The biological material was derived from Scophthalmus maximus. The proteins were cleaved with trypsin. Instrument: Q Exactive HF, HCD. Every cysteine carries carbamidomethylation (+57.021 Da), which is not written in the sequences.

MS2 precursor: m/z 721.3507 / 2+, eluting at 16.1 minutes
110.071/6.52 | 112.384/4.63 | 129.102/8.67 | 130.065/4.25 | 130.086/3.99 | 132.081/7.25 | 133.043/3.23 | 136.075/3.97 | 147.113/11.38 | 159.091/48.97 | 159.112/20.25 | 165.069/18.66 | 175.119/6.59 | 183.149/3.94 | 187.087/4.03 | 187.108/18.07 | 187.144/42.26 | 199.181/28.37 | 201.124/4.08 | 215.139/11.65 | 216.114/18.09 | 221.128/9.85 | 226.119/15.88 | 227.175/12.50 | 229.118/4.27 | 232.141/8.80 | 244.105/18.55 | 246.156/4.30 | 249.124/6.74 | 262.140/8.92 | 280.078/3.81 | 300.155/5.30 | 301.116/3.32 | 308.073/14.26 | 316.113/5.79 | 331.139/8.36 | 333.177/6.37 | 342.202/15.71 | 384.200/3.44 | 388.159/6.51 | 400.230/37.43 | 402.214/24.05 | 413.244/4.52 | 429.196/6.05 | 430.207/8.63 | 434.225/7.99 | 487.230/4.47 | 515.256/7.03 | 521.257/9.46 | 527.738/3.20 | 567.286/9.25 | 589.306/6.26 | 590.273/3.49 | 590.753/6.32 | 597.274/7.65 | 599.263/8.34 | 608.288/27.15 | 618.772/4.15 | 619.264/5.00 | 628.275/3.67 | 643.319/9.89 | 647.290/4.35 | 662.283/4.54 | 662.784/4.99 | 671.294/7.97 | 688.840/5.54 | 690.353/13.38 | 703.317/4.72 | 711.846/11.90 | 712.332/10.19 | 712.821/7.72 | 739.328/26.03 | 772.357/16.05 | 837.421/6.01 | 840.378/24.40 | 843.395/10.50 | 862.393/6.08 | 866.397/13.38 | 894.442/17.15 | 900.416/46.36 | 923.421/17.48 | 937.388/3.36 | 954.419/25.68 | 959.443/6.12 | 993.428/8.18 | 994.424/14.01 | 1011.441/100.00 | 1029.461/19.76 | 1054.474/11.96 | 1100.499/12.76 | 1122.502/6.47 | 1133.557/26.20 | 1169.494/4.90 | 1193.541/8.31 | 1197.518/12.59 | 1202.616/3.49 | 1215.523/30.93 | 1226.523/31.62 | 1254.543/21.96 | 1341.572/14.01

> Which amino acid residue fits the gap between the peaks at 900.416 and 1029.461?
The spacing comes out at 129.045. That corresponds to glutamate (E), residue mass 129.043.

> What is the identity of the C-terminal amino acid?
Arginine [R].

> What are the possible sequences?
* LLDAEGAEQDPAGR (prob. 0.99)

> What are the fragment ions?
175.119 is y1, 199.181 is a2, 226.119 is int(PAG), 227.175 is b2, 232.141 is y2, 300.155 is int(LDA), 316.113 is int(DAE), 342.202 is b3, 400.230 is y4, 413.244 is b4, 429.196 is int(LDAE), 515.256 is y5, 599.263 is y12-H2O++, 643.319 is y6, 772.357 is y7, 843.395 is y8, 900.416 is y9, 1011.441 is y10-H2O, 1029.461 is y10, 1100.499 is y11, 1122.502 is b11-NH3, 1193.541 is b12-NH3, 1197.518 is y12-H2O, 1215.523 is y12
Likely interfering peptide: VSGWGNTMSSTADK [z=2] - 147.113 is y1, 187.108 is b2, 262.140 is y2, 333.177 is y3, 430.207 is b4, 434.225 is y4, 487.230 is b5, 521.257 is y5, 608.288 is y6, 739.328 is y7, 840.378 is y8, 954.419 is y9, 1254.543 is y12, 1341.572 is y13